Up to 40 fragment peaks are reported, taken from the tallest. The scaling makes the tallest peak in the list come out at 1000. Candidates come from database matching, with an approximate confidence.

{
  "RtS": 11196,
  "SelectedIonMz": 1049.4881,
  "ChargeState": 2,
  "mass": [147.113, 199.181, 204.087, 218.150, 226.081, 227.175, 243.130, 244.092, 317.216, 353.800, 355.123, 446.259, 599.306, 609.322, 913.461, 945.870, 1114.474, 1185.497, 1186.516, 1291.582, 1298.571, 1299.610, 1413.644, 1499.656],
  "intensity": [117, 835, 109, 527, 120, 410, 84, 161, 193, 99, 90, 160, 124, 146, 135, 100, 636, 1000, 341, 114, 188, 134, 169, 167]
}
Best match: LLENESNLASC[Carbamidomethyl]EEYEVAK
How sure: confident, 99%
Mods: carbamidomethylation on C11
Formula: C88H140N22O35S
Precursor mass error: +2.1 ppm
Matched intensity: 80%
Cleavages seen: 10 of 17
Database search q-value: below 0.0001
Precursor neutral mass: 2096.962 Da
Identified fragments:
147.113  y1
199.181  a2
218.150  y2
226.081  internal-EN-H2O
227.175  b2
244.092  internal-EN
317.216  y3
446.259  y4
599.306  b5
609.322  y5
913.461  b8
1114.474  y9
1185.497  y10
1298.571  y11
1499.656  y13

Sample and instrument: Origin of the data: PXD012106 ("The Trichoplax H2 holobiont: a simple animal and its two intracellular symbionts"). Species: Trichoplax sp. H2. Sample details: material: whole animals. Protein digestion was performed with trypsin. Fragmentation by HCD; spectra measured on Q Exactive.